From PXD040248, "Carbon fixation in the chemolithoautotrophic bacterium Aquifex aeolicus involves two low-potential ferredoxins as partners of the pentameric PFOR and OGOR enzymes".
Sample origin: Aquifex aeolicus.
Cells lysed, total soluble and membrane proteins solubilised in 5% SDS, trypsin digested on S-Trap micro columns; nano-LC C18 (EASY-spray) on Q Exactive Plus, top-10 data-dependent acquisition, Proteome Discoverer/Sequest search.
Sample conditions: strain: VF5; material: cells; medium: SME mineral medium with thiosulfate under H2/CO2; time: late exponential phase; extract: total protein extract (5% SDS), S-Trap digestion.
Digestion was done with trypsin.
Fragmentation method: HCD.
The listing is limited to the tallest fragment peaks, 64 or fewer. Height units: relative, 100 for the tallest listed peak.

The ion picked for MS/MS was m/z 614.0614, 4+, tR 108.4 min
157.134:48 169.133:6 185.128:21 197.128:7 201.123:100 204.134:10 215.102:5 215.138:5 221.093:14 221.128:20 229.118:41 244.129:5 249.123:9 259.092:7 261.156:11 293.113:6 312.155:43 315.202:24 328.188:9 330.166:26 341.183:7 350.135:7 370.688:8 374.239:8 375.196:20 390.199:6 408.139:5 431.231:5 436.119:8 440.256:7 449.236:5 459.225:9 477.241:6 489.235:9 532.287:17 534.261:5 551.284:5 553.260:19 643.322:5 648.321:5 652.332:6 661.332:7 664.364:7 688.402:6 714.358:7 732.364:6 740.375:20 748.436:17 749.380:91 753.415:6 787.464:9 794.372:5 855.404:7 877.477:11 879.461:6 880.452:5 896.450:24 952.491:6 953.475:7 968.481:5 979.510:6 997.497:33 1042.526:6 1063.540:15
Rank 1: AIEPDKVIYEDLNGN[Deamidated]THEVPAK - likely, 70%
Peaks accounted for:
* 315.202 = y3
* 896.450 = y8
* 953.475 = y9
* 477.241 = y9++
* 534.261 = y10++
* 648.321 = y12++
* 794.372 = y14++
* 643.322 = y17+++
* 185.128 = b2
* 753.415 = b7
* 201.123 = y2-NH3
* 157.134 = a2
* 341.183 = PDK internal
* 408.139 = YED internal